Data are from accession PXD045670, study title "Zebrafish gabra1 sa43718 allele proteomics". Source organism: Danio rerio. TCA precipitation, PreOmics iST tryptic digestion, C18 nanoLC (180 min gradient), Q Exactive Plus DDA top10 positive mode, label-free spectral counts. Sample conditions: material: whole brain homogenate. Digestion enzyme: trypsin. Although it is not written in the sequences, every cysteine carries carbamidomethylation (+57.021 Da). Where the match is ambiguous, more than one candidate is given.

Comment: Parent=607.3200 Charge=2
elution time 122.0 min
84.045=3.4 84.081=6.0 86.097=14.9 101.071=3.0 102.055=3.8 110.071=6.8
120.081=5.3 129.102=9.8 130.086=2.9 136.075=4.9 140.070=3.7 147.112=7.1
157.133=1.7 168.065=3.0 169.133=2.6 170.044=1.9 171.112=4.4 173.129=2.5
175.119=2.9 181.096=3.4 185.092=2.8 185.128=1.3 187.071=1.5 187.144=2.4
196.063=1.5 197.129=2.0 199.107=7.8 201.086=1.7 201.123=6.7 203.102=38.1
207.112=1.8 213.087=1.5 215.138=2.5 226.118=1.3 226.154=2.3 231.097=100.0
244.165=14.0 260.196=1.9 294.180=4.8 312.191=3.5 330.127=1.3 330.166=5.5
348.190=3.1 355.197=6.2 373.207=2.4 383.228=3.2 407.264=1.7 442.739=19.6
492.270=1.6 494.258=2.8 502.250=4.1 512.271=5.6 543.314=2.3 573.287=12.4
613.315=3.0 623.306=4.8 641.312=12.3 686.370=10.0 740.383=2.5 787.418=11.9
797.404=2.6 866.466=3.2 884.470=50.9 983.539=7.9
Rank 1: TEVPTIAEEPK
Match confidence: high
Chemical formula: C53H88N12O20
Precursor mass error: +1.4 ppm
Backbone bonds with an ion: 9 of 10
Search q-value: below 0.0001
Protein match: Titin isoform X1 (ttn.1, A0AC58GHJ4)
Residues: 645-655
Taxon: Danio rerio
Observed mass: 1212.625 Da
Peaks accounted for: [(84.05, "E-H2O immonium"), (84.08, "K-NH3 immonium"), (86.10, "L/I immonium"), (102.06, "E immonium"), (129.10, "y1-H2O"), (130.09, "y1-NH3"), (147.11, "y1"), (157.13, "int. IA-CO"), (169.13, "int. VP-CO"), (171.11, "int. PT-CO"), (181.10, "int. PT-H2O"), (185.13, "int. IA"), (187.14, "int. TI-CO"), (197.13, "int. VP"), (199.11, "int. PT"), (201.09, "int. AE"), (203.10, "a2"), (213.09, "b2-H2O"), (215.14, "int. TI"), (226.15, "y2-H2O"), (231.10, "b2"), (244.17, "y2"), (294.18, "int. PTI-H2O"), (312.19, "int. PTI"), (330.13, "int. AEE"), (330.17, "b3"), (355.20, "y3-H2O"), (373.21, "y3"), (383.23, "int. PTIA"), (442.74, "y8(2+)"), (492.27, "y9(2+)"), (502.25, "y4"), (512.27, "int. PTIAE"), (573.29, "y5"), (641.31, "int. PTIAEE"), (686.37, "y6"), (787.42, "y7"), (866.47, "y8-H2O"), (884.47, "y8"), (983.54, "y9")]